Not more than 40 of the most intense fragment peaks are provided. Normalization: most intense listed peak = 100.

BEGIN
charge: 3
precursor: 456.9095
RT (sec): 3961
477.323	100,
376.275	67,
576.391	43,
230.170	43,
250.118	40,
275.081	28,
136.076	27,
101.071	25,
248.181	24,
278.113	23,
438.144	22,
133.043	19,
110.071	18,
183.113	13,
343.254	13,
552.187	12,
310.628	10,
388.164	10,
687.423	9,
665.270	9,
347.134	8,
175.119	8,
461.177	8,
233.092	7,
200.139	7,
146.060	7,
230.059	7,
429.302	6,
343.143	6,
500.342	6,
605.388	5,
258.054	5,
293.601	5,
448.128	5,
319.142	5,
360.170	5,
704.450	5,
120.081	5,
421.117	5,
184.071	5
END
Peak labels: y1 +K[TMT6plex] = 376.28, y2 +T = 477.32, y3 +V = 576.39, y4 +Q = 704.45, b2 +NY = 278.11, b3 +C[Carbamidomethyl] = 438.14, b4 +N = 552.19, b5 +I = 665.27, y4-NH3 = 687.42, b3-NH3 = 421.12, a2 = 250.12, internal-C[Carbamidomethyl]N = 275.08, internal-C[Carbamidomethyl]NI = 388.16, imm(Q) = 101.07, imm(C(cam)) = 133.04, imm(Y) = 136.08, intact tag = 230.17
Candidate: NYC[Carbamidomethyl]NIQVTK[TMT6plex]
Confidence: firm, 99%
Modifications: carbamidomethylation on C3 and a TMT 6/10/11-plex tag on K9 | Calculated monoisotopic mass: 1367.7070 Da | Cleavages seen: 7 of 8 | Protein match: Coatomer subunit delta (Arcn1, Q5XJY5) | Protein positions: 477-485 | Organism: Mus musculus | Neutral mass: 1367.707 Da

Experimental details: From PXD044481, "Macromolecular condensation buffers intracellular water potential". The biological material was derived from Mus musculus. Recorded for this sample: material: primary lung fibroblasts; tmt channels: control, hypoosmotic, hyperosmotic, low temperature, high temperature (duplicates) mixed in one run. The peptides result from digestion with trypsin. Tandem mass spectra were obtained on Q Exactive by means of HCD fragmentation.